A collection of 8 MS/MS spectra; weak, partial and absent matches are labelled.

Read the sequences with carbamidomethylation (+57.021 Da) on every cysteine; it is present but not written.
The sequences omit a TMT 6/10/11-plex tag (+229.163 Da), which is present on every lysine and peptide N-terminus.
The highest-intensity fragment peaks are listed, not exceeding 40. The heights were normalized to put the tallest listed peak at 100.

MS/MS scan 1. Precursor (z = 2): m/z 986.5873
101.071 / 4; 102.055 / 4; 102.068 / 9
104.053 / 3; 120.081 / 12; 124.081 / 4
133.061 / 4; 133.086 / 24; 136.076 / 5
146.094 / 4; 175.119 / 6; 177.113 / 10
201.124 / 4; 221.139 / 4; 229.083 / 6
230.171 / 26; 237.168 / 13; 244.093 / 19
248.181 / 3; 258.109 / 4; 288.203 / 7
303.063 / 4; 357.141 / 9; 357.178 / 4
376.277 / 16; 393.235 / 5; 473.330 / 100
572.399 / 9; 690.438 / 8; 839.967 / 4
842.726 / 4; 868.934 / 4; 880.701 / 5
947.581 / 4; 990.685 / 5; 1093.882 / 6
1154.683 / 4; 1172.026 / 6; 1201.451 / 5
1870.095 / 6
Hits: not identified

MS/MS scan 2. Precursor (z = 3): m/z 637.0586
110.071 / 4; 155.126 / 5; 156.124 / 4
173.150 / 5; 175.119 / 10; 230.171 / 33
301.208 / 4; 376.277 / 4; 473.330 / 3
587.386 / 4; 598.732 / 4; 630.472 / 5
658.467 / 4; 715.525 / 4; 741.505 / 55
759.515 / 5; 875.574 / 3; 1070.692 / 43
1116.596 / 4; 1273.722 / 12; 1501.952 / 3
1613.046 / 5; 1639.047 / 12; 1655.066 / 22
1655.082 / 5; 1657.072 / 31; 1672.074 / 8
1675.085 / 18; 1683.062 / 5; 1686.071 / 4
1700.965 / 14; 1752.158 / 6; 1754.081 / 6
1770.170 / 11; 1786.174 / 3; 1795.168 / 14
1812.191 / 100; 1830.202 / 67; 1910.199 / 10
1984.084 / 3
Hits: unassigned

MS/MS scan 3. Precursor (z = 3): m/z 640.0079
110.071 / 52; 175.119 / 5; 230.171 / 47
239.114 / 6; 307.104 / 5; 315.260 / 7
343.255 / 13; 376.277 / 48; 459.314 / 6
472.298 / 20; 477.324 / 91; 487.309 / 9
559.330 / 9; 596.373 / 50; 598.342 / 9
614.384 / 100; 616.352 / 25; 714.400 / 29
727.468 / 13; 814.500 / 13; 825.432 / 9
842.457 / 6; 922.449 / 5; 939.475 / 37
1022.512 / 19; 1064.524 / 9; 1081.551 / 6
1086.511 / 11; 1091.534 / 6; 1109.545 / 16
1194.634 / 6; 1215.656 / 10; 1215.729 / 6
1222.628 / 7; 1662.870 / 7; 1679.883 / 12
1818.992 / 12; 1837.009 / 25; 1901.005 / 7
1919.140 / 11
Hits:
1. QEINSHVEM(ox)QTK - about even, 40%
2. LESEARGRQEQTQR selected as M+1 - less likely, 20%
3. none of these - about even, 40%
Another sequence also explains some of the peaks.
Peak labels (first sequence): {"477.324": "y2", "110.071": "imm H", "376.277": "y1", "230.171": "whole tag", "714.400": "b4", "459.314": "y2-H2O"}

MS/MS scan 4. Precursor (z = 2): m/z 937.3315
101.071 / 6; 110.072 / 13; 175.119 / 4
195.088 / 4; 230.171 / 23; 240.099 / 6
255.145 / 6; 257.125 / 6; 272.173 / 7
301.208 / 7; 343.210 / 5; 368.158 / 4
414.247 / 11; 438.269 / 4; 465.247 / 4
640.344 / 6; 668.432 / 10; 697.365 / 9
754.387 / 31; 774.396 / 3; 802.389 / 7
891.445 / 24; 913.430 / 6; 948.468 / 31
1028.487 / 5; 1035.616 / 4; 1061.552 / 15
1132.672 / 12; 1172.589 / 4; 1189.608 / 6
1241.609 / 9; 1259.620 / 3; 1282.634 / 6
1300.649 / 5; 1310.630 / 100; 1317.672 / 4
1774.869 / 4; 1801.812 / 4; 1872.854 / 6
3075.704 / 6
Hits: unknown

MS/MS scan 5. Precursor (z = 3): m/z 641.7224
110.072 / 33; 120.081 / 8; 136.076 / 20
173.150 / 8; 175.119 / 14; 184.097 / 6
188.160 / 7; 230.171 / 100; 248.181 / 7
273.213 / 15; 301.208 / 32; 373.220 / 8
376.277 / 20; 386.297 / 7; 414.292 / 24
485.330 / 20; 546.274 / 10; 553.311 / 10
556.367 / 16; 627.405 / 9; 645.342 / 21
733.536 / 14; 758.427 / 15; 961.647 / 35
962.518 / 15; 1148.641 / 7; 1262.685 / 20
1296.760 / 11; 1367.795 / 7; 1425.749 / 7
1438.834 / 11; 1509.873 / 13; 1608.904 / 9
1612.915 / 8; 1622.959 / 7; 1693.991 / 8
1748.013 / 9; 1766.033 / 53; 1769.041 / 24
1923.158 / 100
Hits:
1. LAAAVLYFCPVLK - less likely, 35%
2. none of these - more likely than not, 65%
Peak labels: {"1923.158": "precursor", "230.171": "whole tag", "414.292": "b2", "376.277": "y1", "136.076": "imm Y", "485.330": "b3", "556.367": "b4", "1509.873": "y11", "1438.834": "y10", "120.081": "imm F", "1367.795": "y9", "386.297": "a2"}

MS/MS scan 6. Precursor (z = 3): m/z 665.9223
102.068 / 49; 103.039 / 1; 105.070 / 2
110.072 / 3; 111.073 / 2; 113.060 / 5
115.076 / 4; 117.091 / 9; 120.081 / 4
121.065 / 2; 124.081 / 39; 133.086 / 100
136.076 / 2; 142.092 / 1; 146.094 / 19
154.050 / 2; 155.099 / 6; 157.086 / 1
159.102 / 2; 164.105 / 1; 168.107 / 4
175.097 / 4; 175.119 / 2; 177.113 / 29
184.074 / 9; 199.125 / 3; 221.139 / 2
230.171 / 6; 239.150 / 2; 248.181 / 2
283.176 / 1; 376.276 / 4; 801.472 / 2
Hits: no reliable match

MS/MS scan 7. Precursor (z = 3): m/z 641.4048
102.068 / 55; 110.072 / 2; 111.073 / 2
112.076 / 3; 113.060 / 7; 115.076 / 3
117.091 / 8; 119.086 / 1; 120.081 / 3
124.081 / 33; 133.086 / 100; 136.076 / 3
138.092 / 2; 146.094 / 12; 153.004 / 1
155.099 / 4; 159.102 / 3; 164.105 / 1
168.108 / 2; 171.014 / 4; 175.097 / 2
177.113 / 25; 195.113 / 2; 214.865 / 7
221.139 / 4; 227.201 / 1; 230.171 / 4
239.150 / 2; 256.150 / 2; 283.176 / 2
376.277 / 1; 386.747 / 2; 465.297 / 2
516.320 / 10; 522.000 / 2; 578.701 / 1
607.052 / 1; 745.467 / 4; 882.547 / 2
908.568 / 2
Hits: no confident match

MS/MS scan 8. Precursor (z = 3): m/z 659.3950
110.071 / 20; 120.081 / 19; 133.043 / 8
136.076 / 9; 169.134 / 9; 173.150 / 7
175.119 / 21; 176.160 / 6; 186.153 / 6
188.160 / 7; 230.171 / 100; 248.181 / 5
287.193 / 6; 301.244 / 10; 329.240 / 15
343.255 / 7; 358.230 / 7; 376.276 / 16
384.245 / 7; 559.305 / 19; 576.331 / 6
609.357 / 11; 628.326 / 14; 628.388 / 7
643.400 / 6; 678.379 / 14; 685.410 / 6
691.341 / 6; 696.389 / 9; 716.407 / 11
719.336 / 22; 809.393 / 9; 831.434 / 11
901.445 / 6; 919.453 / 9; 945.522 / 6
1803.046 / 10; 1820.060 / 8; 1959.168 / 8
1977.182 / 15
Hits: none found

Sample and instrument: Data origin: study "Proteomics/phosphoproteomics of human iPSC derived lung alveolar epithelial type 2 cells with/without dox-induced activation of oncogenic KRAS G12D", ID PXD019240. Sample species: Homo sapiens. Protein cleavage by trypsin. MS used: Q Exactive HF-X. Charge deconvolution was applied to those fragments whose charge was readable.